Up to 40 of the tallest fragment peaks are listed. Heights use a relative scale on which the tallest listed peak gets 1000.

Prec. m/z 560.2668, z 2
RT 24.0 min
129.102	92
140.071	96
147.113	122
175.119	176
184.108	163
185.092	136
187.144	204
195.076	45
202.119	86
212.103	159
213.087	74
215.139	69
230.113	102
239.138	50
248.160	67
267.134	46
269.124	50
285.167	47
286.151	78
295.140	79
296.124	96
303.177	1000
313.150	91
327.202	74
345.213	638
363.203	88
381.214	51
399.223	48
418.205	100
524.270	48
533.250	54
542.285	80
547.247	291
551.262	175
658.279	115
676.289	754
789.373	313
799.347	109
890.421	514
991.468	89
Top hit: QTTIEEDQR (99%)
Elemental formula: C44H74N14O20
Intensity explained: 68%
Bond coverage: 8 of 8
Species: Homo sapiens
Order not fixed by the main ion series: none
Identified fragments:
mz,ion
303.177,y2
676.289,y5
890.421,y7
789.373,y6
547.247,y4
187.144,internal-TI-CO
175.119,y1
551.262,prec-H2O^2+
212.103,b2-H2O
658.279,y5-H2O
799.347,b7-H2O
230.113,b2
418.205,y3
313.150,b3-H2O
991.468,y8
202.119,a2
286.151,y2-NH3
213.087,b2-NH3
215.139,internal-TI
285.167,y2-H2O

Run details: Material from Homo sapiens was analysed. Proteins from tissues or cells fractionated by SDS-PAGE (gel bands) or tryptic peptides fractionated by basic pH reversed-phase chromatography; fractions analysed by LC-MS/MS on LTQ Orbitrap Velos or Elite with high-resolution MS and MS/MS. Experimental condition: clinical group: histologically normal; time: adult; material: heart; extract: SDS-PAGE gel protein fractionation; method: gel fractionation, LTQ Orbitrap Elite; fraction: 10. Cleavage enzyme: trypsin. The spectra were recorded with HCD fragmentation.